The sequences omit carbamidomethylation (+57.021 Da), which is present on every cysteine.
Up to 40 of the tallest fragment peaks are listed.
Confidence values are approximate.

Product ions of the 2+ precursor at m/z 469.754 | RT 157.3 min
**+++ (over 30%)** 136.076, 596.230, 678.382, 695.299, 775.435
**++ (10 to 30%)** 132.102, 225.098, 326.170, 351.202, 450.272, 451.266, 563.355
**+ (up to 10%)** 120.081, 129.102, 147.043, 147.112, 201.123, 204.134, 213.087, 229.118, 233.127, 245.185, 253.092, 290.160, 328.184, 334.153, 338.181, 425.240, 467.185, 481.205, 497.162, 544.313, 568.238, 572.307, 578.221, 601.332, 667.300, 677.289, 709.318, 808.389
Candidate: YPDIVFGK
Estimated confidence: confident
Other contenders: n/a
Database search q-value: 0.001 | Precursor neutral mass: 937.493 Da
Peak labels:
immonium F 120.08
y1-H2O 129.10
immonium Y 136.08
y1 147.11
internal DI-CO 201.12
y2 204.13
internal PD 213.09
internal DI 229.12
a2 233.13
internal PDI 326.17
internal DIV 328.18
y3 351.20
internal PDIV 425.24
y4 450.27
y5 563.36
internal PDIVF 572.31
y6 678.38
y7 775.44

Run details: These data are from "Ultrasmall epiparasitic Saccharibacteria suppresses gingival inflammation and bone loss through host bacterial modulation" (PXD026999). Organism(s): Schaalia odontolytica. Sample conditions: material: cell wall; medium: brain heart infusion (BHI) broth; time: 24 h growth; extract: mutanolysin-released cell wall proteins. Proteins were cut into peptides with trypsin. Which instrument? Orbitrap Fusion.